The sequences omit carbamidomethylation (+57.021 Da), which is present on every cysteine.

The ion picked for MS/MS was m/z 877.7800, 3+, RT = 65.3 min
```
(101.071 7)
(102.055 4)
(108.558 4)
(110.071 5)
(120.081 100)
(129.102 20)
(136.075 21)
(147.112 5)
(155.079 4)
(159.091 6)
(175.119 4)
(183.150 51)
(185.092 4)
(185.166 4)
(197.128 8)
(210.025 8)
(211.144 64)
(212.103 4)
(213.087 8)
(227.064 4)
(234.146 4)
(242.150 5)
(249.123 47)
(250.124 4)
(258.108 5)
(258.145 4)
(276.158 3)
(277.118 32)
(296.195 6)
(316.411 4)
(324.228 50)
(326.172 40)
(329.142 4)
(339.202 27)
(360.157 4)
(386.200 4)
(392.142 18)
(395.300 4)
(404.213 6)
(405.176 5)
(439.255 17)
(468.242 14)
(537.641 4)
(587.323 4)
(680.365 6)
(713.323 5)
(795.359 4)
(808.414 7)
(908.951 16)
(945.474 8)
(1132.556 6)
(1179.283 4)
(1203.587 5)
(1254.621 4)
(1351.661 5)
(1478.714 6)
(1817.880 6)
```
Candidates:
* FEDPILVPLQEFAWHQYLQEK via the M+1 peak [very likely]
Molecular formula: C126H180N28O34; Matched intensity: 86%; Cleavages seen: 10 of 20; Protein: Probable inactive peptidyl-prolyl cis-trans isomerase-like 6 (PPIL6, Q8IXY8); Protein's organism: Homo sapiens; Neutral mass: 2630.318 Da (M+1 peak); Order not shown by the fragments: F1-E2, P4-V7, P8-Q10, E11-W14, Y17-L18
Explained peaks: y1 +K at 147.112, y2 +E at 276.158, y3 +Q at 404.213, y5 +YL at 680.365, y6 +Q at 808.414, y7 +H at 945.474, y11 at 1478.714, y14 2+ +PLQ at 908.951, b2 +FE at 277.118, b3 +D at 392.142, y1-H2O at 129.102, y2-H2O at 258.145, y3-H2O at 386.200, y12-NH3 2+ at 795.359, a2 at 249.123, int. PI-CO at 183.150, int. DP-CO at 185.092, int. VP at 197.128, int. PI at 211.144, int. DP at 213.087, int. LQ at 242.150, int. QE at 258.108, int. PIL at 324.228, int. DPI at 326.172, int. PLQ at 339.202, int. QEF at 405.176, int. DPIL at 439.255, int. PLQE at 468.242, imm. Q at 101.071, imm. E at 102.055, imm. H at 110.071, imm. F at 120.081, imm. Y at 136.075, imm. W at 159.091

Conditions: Sample from Homo sapiens. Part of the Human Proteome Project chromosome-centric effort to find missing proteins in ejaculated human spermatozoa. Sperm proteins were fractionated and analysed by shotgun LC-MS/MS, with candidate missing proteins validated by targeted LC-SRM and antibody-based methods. The sample: material: ejaculated spermatozoa. Cleaved with trypsin. The experiment used HCD for fragmentation.